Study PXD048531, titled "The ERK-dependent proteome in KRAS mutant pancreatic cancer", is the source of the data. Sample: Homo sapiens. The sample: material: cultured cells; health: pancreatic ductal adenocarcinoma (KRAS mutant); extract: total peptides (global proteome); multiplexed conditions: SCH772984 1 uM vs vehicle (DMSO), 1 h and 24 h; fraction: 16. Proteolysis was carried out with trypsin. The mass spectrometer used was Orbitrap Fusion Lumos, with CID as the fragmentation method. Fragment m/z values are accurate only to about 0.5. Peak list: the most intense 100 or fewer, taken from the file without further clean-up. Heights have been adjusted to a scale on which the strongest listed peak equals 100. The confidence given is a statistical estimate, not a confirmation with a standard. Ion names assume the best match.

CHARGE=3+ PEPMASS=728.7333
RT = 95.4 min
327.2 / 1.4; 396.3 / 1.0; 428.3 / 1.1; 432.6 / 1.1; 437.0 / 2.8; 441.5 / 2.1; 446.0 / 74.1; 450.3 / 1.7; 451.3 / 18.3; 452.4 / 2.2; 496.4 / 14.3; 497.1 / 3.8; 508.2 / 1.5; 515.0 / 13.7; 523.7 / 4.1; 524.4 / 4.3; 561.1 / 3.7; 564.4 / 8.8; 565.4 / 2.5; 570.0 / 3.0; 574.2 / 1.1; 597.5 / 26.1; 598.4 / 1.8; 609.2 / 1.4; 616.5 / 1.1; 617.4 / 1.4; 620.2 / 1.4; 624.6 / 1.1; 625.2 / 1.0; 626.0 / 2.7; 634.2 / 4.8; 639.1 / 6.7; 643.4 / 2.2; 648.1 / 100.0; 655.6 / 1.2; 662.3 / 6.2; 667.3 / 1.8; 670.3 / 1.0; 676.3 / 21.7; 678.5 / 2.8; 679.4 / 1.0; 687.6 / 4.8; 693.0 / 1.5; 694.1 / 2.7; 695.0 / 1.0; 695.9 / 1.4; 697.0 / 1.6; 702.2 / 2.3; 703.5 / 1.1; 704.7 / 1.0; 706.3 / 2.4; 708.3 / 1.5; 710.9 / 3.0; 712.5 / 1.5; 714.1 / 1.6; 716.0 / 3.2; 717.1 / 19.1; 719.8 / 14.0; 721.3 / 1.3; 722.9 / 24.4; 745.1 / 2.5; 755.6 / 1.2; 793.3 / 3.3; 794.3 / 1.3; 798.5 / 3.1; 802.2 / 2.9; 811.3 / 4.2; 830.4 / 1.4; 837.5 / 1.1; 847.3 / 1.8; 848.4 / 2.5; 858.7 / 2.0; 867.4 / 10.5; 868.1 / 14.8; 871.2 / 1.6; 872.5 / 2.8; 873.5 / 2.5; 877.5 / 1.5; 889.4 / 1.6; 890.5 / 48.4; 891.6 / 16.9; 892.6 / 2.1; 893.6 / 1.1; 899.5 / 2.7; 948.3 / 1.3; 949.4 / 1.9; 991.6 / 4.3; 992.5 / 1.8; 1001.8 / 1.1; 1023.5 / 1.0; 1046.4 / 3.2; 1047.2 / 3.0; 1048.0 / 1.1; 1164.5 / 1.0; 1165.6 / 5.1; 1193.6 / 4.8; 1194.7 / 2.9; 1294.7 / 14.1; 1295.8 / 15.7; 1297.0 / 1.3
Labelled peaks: 451.3 y1 +K(+304.21) | 793.3 y4 +NN(+0.98)I | 890.5 y5 +P | 446.0 y5 2+ | 991.6 y6 +T | 496.4 y6 2+ | 570.0 y7 2+ +F | 643.4 y8 2+ +F | 694.1 y9 2+ +T | 798.5 b5 | 899.5 b6 +T | 1046.4 b7 +F | 1193.6 b8 +F | 597.5 b8 2+ | 1294.7 b9 +T | 648.1 b9 2+ | 867.4 b13 2+ | 515.0 b7-H2O 2+ | 564.4 y2 or b3 | 722.9 precursor-H2O 3+ | 452.4 y1 13C | 794.3 y4 13C | 891.6 y5 13C | 992.5 y6 13C | 1194.7 b8 13C
Interpretation: (+304.21)-TGTAYTFFTPNN(+0.98)IK(+304.21)
Confidence in the match: likely, 70%
Not ruled out: (+304.21)-TGTAYTFFTPN(+0.98)NIK(+304.21), long shot, 20%
Positional isomers that this scan does not fully resolve.
Protein's organism: Homo sapiens
Precursor neutral mass: 2183.178 Da